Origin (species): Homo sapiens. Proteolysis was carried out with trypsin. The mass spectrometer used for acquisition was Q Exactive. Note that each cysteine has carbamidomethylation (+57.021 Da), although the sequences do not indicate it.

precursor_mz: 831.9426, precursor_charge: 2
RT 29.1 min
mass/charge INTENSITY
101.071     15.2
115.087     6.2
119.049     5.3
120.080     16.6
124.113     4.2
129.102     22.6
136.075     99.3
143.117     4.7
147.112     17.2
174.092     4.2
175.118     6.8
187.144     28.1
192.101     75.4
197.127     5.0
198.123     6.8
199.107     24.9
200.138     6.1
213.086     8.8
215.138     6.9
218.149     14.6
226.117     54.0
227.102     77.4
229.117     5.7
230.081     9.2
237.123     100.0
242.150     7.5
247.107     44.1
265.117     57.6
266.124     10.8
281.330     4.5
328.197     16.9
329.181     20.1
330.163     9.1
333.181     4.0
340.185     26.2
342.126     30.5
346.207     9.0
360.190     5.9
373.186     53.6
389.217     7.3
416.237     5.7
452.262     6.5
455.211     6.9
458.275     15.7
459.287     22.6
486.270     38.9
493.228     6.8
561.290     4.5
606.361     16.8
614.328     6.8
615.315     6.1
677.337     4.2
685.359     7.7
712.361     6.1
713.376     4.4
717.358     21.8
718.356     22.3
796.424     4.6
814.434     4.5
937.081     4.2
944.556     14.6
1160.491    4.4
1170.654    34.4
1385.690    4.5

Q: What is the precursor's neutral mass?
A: Using (m/z − 1.00728) × 2, the mass is 1661.871 Da.

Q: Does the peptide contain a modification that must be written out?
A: No modifications to list.

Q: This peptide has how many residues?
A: The peptide has 14 residues.

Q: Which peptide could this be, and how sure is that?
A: YTIDPELPQFIQAK (prob. 99%)

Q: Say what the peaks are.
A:
  101.07 Q immonium
  120.08 F immonium
  129.10 y_1-H2O
  136.08 Y immonium
  147.11 y_1
  187.14 internal-TI-CO
  197.13 internal-TI-H2O
  198.12 internal-PQ-CO
  199.11 internal-PE-CO
  200.14 y_2-H2O
  213.09 internal-DP
  215.14 internal-TI
  218.15 y_2
  226.12 internal-PQ
  227.10 internal-PE
  229.12 internal-ID
  237.12 a_2
  242.15 internal-IQ
  247.11 b_2-H2O
  265.12 b_2
  328.20 y_3-H2O
  329.18 y_3-NH3
  330.16 internal-TID
  340.19 internal-PEL
  342.13 internal-DPE
  346.21 y_3
  360.19 b_3-H2O
  373.19 internal-PQF
  389.22 internal-QFI
  416.24 y_7++
  455.21 internal-IDPE
  459.29 y_4
  486.27 internal-LPQF
  493.23 b_4
  606.36 y_5
  614.33 internal-PQFIQ
  712.36 internal-PELPQF
  814.43 y_7-NH3
  944.56 y_8
  1170.65 y_10

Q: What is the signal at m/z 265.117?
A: The signal at m/z 265.117 corresponds to b_2, namely the first 2 residues (YT), charge 1+.

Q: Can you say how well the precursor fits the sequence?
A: From the calculated m/z, 831.9405, an error of +2.5 ppm follows.

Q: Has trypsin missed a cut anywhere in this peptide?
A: It has none.

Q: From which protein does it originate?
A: Nebulin (NEB, P20929), residues 1516 to 1529.